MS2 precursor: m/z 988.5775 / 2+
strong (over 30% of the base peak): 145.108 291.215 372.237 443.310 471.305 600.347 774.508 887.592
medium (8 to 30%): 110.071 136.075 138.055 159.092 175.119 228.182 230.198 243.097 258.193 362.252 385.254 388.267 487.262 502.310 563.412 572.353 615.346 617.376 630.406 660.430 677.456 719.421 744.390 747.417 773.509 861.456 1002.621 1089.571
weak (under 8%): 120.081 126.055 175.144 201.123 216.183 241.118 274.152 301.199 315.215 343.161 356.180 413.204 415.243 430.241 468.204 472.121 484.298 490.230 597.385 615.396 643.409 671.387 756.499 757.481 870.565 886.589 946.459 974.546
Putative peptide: [+144.1021]-LGGVEFNIDLPNK[+144.1021]K[+144.1021]
How sure: near certain, 99%
Lower-ranked matches: none
Mods: an iTRAQ 4-plex tag on the N-terminus, an iTRAQ 4-plex tag on K13 and an iTRAQ 4-plex tag on K14
Bonds covered: 13 of 13
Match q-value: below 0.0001
Source protein: Copper transport protein ATOX1 (Atox1, O08997)
Protein positions: 26-39
Observed mass: 1975.140 Da
Stretches of unproven order: none
Fragment annotation: imm(F) (120.08), whole tag (145.11), a1+ (230.20), b1+ (258.19), y1+ (291.22), b2+ (315.22), internal-NID (343.16), b3+ (372.24), a4+ (443.31), b4+ (471.31), internal-PNK[+144.1021] (484.30), internal-VEFN (490.23), y2+ (563.41), a5+ (572.35), internal-LPNK[+144.1021] (597.39), b5+ (600.35), y3-NH3+ (660.43), y3+ (677.46), a6+ (719.42), b6+ (747.42), y4-H2O+ (756.50), y4-NH3+ (757.48), y4+ (774.51), b7+ (861.46), y5-NH3+ (870.57), y5+ (887.59), b8+ (974.55), y6+ (1002.62), b9+ (1089.57)

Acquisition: This sample is of Mus musculus origin. Conditions of this sample: material: sperm; itraq mix: Cmtm4 knockout and wild type. Enzymatic digestion was performed using trypsin. Which instrument? Q Exactive.